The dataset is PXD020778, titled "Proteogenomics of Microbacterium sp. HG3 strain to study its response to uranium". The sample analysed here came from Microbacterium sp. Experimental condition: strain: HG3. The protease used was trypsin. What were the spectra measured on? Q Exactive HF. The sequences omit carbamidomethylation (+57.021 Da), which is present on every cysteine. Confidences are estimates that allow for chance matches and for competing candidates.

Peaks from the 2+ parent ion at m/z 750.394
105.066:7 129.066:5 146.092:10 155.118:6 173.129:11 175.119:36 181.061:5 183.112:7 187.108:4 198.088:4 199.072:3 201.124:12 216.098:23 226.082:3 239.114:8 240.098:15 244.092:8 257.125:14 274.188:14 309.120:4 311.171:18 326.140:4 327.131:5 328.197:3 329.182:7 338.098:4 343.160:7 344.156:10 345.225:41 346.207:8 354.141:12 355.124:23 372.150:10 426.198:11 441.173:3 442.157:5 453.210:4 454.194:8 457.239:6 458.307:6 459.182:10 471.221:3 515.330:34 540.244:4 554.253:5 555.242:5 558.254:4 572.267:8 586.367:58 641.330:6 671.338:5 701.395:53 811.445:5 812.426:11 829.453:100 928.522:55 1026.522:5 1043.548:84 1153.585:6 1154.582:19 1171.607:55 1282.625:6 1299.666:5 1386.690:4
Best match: LSQQDVQDAGIAVR
How sure: 99%
Mods: none
Calculated monoisotopic mass: 1498.7740 Da
Bond coverage: 13 of 13
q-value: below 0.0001
Order taken from the database: none
Identified fragments: y1 175.12 | y2 274.19 | y3 345.23 | y4 458.31 | y5 515.33 | y6 586.37 | y7 701.40 | y8 829.45 | y9 928.52 | y10 1043.55 | y11 1171.61 | y12 1299.67 | y13 1386.69 | b2 201.12 | b3 329.18 | b4 457.24 | b5 572.27 | b6 671.34 | y3-NH3 328.20 | y8-H2O 811.45 | y8-NH3 812.43 | y10-NH3 1026.52 | y11-NH3 1154.58 | y12-H2O++ 641.33 | b2-H2O 183.11 | b3-H2O 311.17 | b5-H2O 554.25 | b5-NH3 555.24 | a2 173.13 | internal AG 129.07 | internal SQ-H2O 198.09 | internal SQ 216.10 | internal QD 244.09 | internal QQ 257.13 | internal QDV 343.16 | internal SQQ 344.16 | internal QQD 372.15 | internal SQQD 459.18 | internal QQDV 471.22